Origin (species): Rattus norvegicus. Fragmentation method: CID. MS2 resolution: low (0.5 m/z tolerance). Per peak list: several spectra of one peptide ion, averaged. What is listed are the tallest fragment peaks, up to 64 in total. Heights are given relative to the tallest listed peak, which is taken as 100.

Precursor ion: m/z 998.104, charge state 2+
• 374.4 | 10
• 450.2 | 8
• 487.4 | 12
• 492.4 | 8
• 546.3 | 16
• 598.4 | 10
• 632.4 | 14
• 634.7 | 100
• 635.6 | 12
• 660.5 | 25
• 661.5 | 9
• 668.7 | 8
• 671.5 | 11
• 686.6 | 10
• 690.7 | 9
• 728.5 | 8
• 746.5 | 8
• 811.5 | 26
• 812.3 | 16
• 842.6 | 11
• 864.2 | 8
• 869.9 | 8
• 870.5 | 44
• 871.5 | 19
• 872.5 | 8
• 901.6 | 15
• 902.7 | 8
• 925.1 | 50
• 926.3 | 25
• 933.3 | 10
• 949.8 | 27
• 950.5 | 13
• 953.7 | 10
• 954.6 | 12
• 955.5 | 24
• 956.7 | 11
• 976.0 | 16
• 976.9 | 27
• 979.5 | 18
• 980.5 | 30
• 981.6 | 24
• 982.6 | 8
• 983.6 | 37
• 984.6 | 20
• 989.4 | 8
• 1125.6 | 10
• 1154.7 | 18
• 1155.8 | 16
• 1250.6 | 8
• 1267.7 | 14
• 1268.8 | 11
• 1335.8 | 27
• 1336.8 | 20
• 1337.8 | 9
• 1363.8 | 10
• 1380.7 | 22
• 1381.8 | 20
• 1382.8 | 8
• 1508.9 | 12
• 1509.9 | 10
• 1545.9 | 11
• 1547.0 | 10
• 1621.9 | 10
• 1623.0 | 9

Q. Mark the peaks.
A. y3+ 374.4 | b5+ 450.2 | y4+ 487.4 | y5-NH3+ 598.4 | a7+ 632.4 | b7+ 660.5 | b7+ M+1 661.5 | y12++ 668.7 | y6+ 728.5 | b9+ 870.5 | b9+ M+1 871.5 | y18++ 949.8 | y8+ 955.5 | b10+ 983.6 | b10+ M+1 984.6 | y10+ 1125.6 | b12+ 1154.7 | b12+ M+1 1155.8 | b13-NH3+ 1250.6 | b13+ 1267.7 | b13+ M+1 1268.8 | y12+ 1335.8 | y12+ M+1 1336.8 | b14-NH3+ 1363.8 | b14+ 1380.7 | b14+ M+1 1381.8 | b15+ 1508.9 | b15+ M+1 1509.9 | y14+ 1545.9 | y14+ M+1 1547.0 | b16+ 1621.9 | b16+ M+1 1623.0

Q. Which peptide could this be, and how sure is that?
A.
- PPGPTPLPIIGNLLQLNLK 0.99